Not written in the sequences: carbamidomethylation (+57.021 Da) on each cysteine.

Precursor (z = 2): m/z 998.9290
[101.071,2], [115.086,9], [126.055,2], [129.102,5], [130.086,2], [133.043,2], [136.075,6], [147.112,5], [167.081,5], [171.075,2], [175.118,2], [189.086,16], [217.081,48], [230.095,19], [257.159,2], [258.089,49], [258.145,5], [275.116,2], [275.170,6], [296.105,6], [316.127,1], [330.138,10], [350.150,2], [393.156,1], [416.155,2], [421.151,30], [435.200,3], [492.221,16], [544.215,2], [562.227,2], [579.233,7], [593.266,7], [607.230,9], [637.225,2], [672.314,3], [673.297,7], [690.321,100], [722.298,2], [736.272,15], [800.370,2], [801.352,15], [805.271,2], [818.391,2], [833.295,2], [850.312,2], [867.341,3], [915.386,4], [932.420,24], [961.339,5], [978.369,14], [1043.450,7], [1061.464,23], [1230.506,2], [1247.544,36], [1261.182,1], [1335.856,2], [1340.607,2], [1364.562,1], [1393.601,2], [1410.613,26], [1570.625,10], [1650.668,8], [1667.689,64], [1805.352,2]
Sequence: SEIPCYWENQPTGCQK
Est. probability: 0.99
Also possible: none close
Error: -1.0 ppm
Intensity explained: 87%
Backbone bonds with an ion: 13 of 15
Order not shown by the fragments: S1-E2, N9-Q10
Ion assignments:
[101.071,2] imm(Q), [115.086,9] unknown, [126.055,2] unknown, [129.102,5] y1-H2O, [130.086,2] y1-NH3, [133.043,2] imm(C(cam)), [136.075,6] imm(Y), [147.112,5] y1, [167.081,5] unknown, [171.075,2] unknown, [175.118,2] unknown, [189.086,16] a2, [217.081,48] b2, [230.095,19] int. PC-CO, [257.159,2] y2-H2O, [258.089,49] int. PC, [258.145,5] y2-NH3, [275.116,2] unknown, [275.170,6] y2, [296.105,6] unknown, [316.127,1] int. WE, [330.138,10] unknown, [350.150,2] int. YW, [393.156,1] unknown, [416.155,2] int. PTGC, [421.151,30] int. PCY, [435.200,3] y3, [492.221,16] y4, [544.215,2] int. PTGCQ, [562.227,2] unknown, [579.233,7] unknown, [593.266,7] y5, [607.230,9] int. PCYW, [637.225,2] unknown, [672.314,3] y6-H2O, [673.297,7] y6-NH3, [690.321,100] y6, [722.298,2] unknown, [736.272,15] int. PCYWE, [800.370,2] y7-H2O, [801.352,15] y7-NH3, [805.271,2] unknown, [818.391,2] unknown, [833.295,2] unknown, [850.312,2] int. PCYWEN, [867.341,3] unknown, [915.386,4] y8-NH3, [932.420,24] y8, [961.339,5] unknown, [978.369,14] unknown, [1043.450,7] y9-H2O, [1061.464,23] y9, [1230.506,2] y10-NH3, [1247.544,36] y10, [1261.182,1] unknown, [1335.856,2] unknown, [1340.607,2] unknown, [1364.562,1] unknown, [1393.601,2] unknown, [1410.613,26] y11, [1570.625,10] y12, [1650.668,8] y13-NH3, [1667.689,64] y13, [1805.352,2] unknown

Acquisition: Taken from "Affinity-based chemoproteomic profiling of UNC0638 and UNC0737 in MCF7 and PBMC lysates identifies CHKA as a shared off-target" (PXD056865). The sample originates from Homo sapiens. The sample was digested using trypsin. Acquired on Q Exactive. Processing: isotope clusters collapsed and converted to charge 1; other peaks left as measured.